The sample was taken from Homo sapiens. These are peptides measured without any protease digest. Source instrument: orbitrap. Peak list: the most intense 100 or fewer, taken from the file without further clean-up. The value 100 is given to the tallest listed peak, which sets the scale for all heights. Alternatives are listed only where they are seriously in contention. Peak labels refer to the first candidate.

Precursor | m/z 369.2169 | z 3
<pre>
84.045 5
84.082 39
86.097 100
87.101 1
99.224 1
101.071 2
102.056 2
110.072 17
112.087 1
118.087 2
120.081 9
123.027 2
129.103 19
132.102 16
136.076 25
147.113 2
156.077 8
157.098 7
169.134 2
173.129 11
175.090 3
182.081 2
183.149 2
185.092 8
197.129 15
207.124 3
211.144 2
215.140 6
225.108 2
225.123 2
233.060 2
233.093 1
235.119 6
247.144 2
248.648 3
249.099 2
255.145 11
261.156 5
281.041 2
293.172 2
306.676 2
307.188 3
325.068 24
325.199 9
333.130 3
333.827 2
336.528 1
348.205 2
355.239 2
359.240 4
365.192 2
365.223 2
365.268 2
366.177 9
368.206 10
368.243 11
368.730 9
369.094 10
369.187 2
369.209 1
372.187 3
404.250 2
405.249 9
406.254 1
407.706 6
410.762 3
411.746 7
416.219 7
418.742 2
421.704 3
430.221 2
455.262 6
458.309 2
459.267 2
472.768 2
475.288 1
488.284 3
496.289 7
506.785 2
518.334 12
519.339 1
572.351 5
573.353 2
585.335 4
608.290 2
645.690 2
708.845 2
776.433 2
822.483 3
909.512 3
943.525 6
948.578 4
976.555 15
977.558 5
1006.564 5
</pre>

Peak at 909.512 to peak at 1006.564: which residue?
The gap comes to 97.052. The residue that fits is proline (P), residue mass 97.053.

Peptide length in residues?
11 residues in total.

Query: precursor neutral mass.
Computed: 1104.629 Da. Method: (m/z − 1.00728) × 3.

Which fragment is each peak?
| m/z | ion |
|---|---|
| 132.102 | y1 |
| 404.250 | y4 |
| 475.288 | y5 |
| 306.676 | y6^2 |
| 822.483 | y8 |
| 411.746 | y8^2 |
| 909.512 | y9 |
| 455.262 | y9^2 |
| 1006.564 | y10 |
| 197.129 | b2 |
| 169.134 | a2 |
| 348.205 | internal PLH |
| 84.082 | immonium K-NH3 |
| 86.097 | immonium L/I |
| 110.072 | immonium H |
| 87.101 | immonium L/I 13C |

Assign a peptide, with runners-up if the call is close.
1) VPSPLHAGSKL - 99%

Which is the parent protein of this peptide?
Meiosis regulator and mRNA stability factor 1 (MARF1, Q9Y4F3), residues 64 to 74.

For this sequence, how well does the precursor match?
The calculated m/z equals 369.2170; accordingly, the error equals -0.2 ppm.

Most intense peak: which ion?
At m/z 86.097: immonium L/I, corresponding to the immonium ion of leucine or isoleucine.